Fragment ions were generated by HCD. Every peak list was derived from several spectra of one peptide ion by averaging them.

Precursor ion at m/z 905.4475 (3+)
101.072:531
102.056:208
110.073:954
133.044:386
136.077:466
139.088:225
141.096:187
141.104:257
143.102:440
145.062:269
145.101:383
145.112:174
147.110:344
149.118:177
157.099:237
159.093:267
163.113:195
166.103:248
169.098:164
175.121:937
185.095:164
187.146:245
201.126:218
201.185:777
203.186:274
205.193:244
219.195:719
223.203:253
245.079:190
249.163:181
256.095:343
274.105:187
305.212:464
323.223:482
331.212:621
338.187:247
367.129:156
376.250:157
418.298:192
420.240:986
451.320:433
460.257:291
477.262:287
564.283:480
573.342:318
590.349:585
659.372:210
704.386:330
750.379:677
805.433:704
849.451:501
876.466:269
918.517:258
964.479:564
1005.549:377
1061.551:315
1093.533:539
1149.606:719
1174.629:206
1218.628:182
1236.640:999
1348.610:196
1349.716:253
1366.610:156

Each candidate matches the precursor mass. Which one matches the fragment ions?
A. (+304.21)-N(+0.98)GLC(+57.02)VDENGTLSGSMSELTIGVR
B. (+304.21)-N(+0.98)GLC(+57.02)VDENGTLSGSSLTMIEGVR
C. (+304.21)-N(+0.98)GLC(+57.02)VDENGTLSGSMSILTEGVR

(+304.21)-N(+0.98)GLC(+57.02)VDENGTLSGSSLTMIEGVR, candidate B.

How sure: 0.99
Peak assignments: y1 (175.121); y3 (331.212); y4 (460.257); y5 (573.342); y6 (704.386); y7 (805.433); y8 (918.517); y9 (1005.549); y11 (1149.606); y12 (1236.640); y13 (1349.716); b1 (420.240); b2 (477.262); b3 (590.349); b4 (750.379); b5 (849.451); b6 (964.479); b7 (1093.533); y12-H2O (1218.628); b10-NH3 (1348.610); SG internal (145.062); GV internal (157.099); LS internal (201.126); DE internal (245.079); imm E (102.056); imm C(cam) (133.044); tag ion (305.212)